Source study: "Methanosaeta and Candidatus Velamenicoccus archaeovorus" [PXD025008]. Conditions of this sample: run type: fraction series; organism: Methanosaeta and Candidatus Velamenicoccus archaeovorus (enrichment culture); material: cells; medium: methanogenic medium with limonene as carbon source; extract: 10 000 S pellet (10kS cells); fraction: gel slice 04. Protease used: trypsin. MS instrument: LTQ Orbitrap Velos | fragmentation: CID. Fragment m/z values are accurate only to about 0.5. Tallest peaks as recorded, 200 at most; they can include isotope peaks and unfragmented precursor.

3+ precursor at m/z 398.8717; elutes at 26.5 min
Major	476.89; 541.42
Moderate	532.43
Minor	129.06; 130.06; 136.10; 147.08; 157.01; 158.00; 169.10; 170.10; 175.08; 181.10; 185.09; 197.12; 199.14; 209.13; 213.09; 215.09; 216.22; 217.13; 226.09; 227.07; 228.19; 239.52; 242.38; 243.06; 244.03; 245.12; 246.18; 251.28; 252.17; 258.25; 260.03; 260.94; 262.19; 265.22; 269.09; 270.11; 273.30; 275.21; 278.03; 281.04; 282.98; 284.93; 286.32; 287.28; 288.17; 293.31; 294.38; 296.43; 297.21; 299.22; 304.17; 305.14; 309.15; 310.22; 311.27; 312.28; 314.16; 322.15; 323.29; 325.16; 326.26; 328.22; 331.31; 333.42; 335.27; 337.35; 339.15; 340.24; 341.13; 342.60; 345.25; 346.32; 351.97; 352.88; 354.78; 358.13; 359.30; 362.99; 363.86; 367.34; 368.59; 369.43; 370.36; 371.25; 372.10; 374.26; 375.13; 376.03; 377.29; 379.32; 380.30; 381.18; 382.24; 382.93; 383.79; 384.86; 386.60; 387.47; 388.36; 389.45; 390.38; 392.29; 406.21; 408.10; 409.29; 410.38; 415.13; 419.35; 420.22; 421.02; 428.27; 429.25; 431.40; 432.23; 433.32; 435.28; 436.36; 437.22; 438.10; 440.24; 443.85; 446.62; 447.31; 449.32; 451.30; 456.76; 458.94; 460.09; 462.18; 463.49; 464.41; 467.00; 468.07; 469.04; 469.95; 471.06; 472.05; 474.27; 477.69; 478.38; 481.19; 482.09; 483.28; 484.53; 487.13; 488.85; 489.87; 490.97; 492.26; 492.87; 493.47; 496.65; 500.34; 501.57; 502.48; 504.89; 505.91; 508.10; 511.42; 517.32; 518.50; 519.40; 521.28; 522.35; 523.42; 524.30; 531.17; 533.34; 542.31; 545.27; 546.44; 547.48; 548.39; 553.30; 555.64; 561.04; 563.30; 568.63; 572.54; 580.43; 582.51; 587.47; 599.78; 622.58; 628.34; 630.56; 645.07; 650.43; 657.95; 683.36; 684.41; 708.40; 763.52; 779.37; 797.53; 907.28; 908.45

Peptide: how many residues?
Residues: 9.

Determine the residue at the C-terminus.
R, arginine.

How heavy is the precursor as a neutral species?
Computed: 1193.593 Da. Method: (m/z − 1.00728) × 3.

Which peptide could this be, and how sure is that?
{"IEDEYLKER": "almost certain"}

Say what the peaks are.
[(215.09, "a2+"), (243.06, "b2+"), (354.78, "y5++"), (419.35, "y6++"), (476.89, "y7++"), (532.43, "y8-H2O++"), (541.42, "y8++")]

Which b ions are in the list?
b2.

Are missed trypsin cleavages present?
1 in total, after K7.